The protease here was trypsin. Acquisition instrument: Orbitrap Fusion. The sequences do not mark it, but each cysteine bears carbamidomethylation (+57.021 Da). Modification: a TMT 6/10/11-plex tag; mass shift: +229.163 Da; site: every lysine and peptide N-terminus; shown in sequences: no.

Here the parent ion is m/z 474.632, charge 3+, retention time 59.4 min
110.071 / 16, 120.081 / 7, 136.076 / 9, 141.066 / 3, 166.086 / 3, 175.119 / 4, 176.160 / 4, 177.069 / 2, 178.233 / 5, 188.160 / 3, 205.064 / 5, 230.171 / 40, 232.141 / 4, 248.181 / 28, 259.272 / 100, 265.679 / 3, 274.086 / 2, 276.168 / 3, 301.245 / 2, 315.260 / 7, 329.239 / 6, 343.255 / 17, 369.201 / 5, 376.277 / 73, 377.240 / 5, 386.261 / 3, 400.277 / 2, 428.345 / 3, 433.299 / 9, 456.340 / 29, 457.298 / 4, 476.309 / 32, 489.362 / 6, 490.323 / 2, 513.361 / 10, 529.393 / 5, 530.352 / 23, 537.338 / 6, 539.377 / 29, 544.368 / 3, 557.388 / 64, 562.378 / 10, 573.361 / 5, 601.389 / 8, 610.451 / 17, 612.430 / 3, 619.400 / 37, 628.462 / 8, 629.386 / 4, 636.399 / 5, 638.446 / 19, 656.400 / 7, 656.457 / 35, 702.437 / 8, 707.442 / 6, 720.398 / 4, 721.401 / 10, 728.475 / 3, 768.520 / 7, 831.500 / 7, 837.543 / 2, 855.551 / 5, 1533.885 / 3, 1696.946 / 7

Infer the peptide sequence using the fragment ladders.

A precursor at m/z 474.632 with charge 3+ means a neutral mass of 1420.874 Da.

y series (read from the C-terminus; start 19.018, water plus a proton):
y1 376.277: +357.259 = K(+229.16)
y3 562.378: +186.101 = perhaps S + V (order unknown)
y4 619.400: +57.022 = G
Delta (MH+ - last y): 802.48 = an unread stretch

The b series is read from the N-terminus and starts from a proton (1.007):
b1 343.255: +342.248 = L/I with the terminal +229.16
b2 456.340: +113.085 = L/I
b3 557.388: +101.048 = T
b4 656.457: +99.069 = V

The complement of y 619.400 lies 147.03 from b 656.457: M(+15.99)

Putting the steps together: LLTVM(+15.99)G(186.101 Da)K. This is not a full sequence. I and L are not distinguished.

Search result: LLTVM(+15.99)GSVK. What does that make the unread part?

SV weighs 186.100, for the gap of 186.101.
The whole peptide comes to 1420.873 Da, against 1420.874 measured.

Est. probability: 99%
Fragment ions:
ion	m/z
M(+15.99)G-CO internal	177.069
M(+15.99)G internal	205.064
whole tag	230.171
a1+	315.260
b1+	343.255
y1+	376.277
a2+	428.345
b2+	456.340
a3+	529.393
b3-H2O+	539.377
y3-H2O+	544.368
b3+	557.388
y3+	562.378
y4-H2O+	601.389
y4+	619.400
a4+	628.462
b4-H2O+	638.446
b4+	656.457
y5-CH4SO+	702.437